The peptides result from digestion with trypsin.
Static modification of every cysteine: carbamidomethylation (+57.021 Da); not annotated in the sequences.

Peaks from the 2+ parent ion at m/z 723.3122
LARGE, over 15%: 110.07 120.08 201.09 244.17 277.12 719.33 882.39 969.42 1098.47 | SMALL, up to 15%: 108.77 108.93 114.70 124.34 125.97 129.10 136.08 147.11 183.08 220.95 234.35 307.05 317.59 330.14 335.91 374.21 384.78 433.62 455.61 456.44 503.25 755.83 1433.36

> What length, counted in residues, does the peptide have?
The peptide has 12 residues.

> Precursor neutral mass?
1444.610 Da, found by subtracting 1.00728 from the m/z and multiplying the difference by 2.

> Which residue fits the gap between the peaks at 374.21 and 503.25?
Gap of 129.04 observed, consistent with residue mass 129.04 for glutamate (E).

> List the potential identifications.
EAFESYTDEAQR
How sure: firm
Other candidates: none

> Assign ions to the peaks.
[(120.08, "imm(F)"), (136.08, "imm(Y)"), (183.08, "b2-H2O"), (201.09, "b2"), (277.12, "internal FE"), (330.14, "b3-H2O"), (374.21, "y3"), (503.25, "y4"), (719.33, "y6"), (882.39, "y7"), (969.42, "y8"), (1098.47, "y9")]

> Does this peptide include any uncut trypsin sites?
No.

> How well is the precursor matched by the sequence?
The calculated m/z comes out at 723.3126, for an error of -0.6 ppm.

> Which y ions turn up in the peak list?
y3, y4, y6, y7, y8 and y9.

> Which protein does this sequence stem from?
DUF262 domain-containing protein (HGK51_03090, A0ABD7CCT6, Helicobacter pylori), residues 612 to 623 (shared; other genes: 2).